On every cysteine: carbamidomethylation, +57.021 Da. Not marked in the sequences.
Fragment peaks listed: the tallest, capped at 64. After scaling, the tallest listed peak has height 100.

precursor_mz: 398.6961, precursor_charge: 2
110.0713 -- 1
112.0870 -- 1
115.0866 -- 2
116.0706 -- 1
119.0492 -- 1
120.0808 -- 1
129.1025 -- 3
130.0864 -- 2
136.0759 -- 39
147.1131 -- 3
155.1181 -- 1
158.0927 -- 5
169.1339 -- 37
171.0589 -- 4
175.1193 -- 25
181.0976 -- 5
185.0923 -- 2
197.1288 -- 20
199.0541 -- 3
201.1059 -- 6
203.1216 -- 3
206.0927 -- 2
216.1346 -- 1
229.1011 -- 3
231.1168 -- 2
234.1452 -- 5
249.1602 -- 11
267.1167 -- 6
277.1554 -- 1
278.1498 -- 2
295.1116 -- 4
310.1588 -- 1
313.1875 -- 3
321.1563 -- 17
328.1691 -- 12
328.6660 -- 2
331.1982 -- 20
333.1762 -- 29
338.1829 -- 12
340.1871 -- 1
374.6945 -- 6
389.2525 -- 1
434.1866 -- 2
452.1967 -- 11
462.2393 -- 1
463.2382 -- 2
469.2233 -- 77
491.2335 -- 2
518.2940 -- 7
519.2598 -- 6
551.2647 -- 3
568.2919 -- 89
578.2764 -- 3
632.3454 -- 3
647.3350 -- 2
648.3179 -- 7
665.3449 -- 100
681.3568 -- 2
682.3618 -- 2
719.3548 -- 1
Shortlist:
1. MPVMYR 0.99
Modified residues: none; Share of listed intensity explained: 81%; Bond coverage: 5 of 5; From protein: Putative lipid scramblase CLPTM1 (CLPTM1, O96005); Organism: Homo sapiens; Measured neutral mass: 795.378 Da; Residues the ladder does not order: none
Interpreted peaks: y1 +R at 175.1193; y2 +Y at 338.1829; y3 +M at 469.2233; y4 +V at 568.2919; y5 +P at 665.3449; y5^2+ at 333.1762; b2 +MP at 229.1011; b3 +V at 328.1691; y1-NH3 at 158.0927; y2-NH3 at 321.1563; y3-NH3 at 452.1967; y4-NH3 at 551.2647; y5-NH3 at 648.3179; b3-H2O at 310.1588; a2 at 201.1059; int. PV-CO at 169.1339; int. PV at 197.1288; int. VM-CO at 203.1216; int. VM at 231.1168; int. MY-CO at 267.1167; int. MY at 295.1116; int. PVMY at 491.2335; imm. R-NH3 at 112.0870; imm. Y at 136.0759

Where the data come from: The sample derives from Homo sapiens. Experimental condition: clinical group: histologically normal; time: adult; material: frontal cortex; extract: basic reversed-phase peptide fractionation; method: basic reversed-phase fractionation, LTQ Orbitrap Elite; fraction: 09. Protease used: trypsin. Peptide fragmentation: HCD.